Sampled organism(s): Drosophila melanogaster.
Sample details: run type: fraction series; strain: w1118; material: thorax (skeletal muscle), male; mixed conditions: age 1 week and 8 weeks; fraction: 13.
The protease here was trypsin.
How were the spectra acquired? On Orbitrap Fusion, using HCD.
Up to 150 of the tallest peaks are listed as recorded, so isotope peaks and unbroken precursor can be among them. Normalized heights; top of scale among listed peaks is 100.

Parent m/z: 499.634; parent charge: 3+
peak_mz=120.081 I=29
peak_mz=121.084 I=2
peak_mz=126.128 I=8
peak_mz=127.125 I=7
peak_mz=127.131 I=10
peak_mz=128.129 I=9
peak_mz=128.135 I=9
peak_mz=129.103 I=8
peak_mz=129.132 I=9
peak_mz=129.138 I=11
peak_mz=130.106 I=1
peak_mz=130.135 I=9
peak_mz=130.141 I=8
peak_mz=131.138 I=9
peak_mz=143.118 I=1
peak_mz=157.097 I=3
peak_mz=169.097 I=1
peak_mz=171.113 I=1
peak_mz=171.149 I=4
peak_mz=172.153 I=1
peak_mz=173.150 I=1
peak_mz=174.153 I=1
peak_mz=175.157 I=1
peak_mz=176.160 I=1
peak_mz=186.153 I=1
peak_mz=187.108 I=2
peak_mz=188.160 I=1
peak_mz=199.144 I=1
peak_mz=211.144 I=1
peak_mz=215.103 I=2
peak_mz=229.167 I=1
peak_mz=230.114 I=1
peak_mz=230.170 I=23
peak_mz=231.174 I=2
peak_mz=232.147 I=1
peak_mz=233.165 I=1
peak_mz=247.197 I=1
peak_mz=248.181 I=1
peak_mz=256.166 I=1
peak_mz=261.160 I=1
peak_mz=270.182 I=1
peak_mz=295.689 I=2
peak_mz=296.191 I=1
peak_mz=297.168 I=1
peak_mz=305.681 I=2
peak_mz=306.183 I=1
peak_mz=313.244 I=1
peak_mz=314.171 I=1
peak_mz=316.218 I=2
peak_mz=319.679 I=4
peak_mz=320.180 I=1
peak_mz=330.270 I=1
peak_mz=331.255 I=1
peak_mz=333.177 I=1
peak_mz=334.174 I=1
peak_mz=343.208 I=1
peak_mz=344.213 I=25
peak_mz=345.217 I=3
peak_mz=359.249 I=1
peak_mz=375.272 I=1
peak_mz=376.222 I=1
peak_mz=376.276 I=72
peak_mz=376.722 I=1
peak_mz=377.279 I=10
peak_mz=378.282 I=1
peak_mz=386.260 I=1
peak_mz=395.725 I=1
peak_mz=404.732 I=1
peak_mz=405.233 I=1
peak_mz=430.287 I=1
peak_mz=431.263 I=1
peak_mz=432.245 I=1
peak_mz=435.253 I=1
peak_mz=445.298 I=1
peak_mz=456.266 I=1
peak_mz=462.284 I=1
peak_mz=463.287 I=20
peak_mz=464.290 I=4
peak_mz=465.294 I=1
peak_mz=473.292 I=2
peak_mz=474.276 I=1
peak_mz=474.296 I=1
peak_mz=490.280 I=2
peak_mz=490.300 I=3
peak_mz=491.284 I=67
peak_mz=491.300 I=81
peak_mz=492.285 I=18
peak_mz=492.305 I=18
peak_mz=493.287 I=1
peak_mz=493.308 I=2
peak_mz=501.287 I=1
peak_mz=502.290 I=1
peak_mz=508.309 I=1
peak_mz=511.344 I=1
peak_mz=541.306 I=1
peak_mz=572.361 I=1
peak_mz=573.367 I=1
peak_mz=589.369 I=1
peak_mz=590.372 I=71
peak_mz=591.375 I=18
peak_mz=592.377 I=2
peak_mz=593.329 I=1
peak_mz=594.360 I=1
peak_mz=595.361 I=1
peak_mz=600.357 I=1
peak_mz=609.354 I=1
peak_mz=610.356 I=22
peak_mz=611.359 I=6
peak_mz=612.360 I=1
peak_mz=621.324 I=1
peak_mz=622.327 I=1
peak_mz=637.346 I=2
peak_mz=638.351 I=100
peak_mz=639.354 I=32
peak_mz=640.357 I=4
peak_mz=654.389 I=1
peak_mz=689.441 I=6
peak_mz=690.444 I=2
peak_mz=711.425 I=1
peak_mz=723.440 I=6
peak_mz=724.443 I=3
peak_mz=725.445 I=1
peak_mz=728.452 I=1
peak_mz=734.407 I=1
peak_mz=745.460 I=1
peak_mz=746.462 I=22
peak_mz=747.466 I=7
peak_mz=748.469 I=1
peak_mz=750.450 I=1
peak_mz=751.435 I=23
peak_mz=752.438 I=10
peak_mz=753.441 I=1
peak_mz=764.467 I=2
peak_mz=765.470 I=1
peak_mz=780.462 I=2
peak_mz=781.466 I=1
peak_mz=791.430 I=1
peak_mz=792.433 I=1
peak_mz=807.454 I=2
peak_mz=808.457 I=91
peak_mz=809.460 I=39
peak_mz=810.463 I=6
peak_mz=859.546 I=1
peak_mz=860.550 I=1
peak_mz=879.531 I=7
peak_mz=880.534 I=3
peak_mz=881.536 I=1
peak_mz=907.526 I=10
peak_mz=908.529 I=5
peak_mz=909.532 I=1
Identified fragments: 638.351 is b3 | 808.457 is b5 | 491.300 is y2 | 376.276 is y1 | 590.372 is y3 | 491.284 is b2 | 809.460 is b5 isotope | 639.354 is b3 isotope | 120.081 is immonium F | 344.213 is b1 | 751.435 is b4 | 230.170 is intact tag | 610.356 is a3 | 746.462 is y5 | 463.287 is a2 | 492.305 is y2 isotope | 492.285 is b2 isotope | 591.375 is y3 isotope | 129.138 is reporter | 907.526 is b6 | 127.131 is reporter | 752.438 is b4 isotope | 377.279 is y1 isotope | 130.135 is reporter | 129.132 is reporter | 128.129 is reporter | 131.138 is reporter | 128.135 is reporter | 130.141 is reporter | 129.103 is internal GV-CO | 126.128 is reporter | 747.466 is y5 isotope | 127.125 is reporter | 879.531 is a6 | 611.359 is a3 isotope | 723.440 is a4 | 810.463 is b5 2nd isotope | 689.441 is y4 | 908.529 is b6 isotope | 171.149 is internal VV-CO | 464.290 is a2 isotope | 640.357 is b3 2nd isotope | 880.534 is a6 isotope | 345.217 is b1 isotope | 157.097 is internal GV | 724.443 is a4 isotope | 316.218 is a1 | 187.108 is internal VD-CO | 473.292 is y2-H2O | 215.103 is internal VD | 121.084 is immonium F isotope | 592.377 is y3 2nd isotope | 690.444 is y4 isotope | 780.462 is a5 | 295.689 is y3++ | 493.308 is y2 2nd isotope | 231.174 is intact tag isotope | 493.287 is b2 2nd isotope | 859.546 is y6 | 572.361 is y3-H2O | 791.430 is b5-NH3 | 753.441 is b4 2nd isotope | 621.324 is b3-NH3 | 171.113 is internal IG | 359.249 is y1-NH3 | 748.469 is y5 2nd isotope | 474.276 is y2-NH3 | 909.532 is b6 2nd isotope | 199.144 is internal VV | 781.466 is a5 isotope | 860.550 is y6 isotope | 612.360 is a3 2nd isotope | 378.282 is y1 2nd isotope | 728.452 is y5-H2O | 881.536 is a6 2nd isotope | 792.433 is b5-NH3 isotope | 143.118 is internal IG-CO | 734.407 is b4-NH3 | 270.182 is internal IGV | 474.296 is y2-H2O isotope | 130.106 is internal GV-CO isotope | 622.327 is b3-NH3 isotope | 172.153 is internal VV-CO isotope | 233.165 is internal FI-CO | 725.445 is a4 2nd isotope | 256.166 is internal GVV | 465.294 is a2 2nd isotope | 573.367 is y3-H2O isotope | 261.160 is internal FI | 296.191 is y3++ isotope | 314.171 is internal VVD
Suggested sequence: [+229.1629]-NFFIGVVDK[+229.1629] [high]
Intensity explained: 95%
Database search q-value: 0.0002
Protein's organism: Drosophila melanogaster
Residues the ladder does not order: none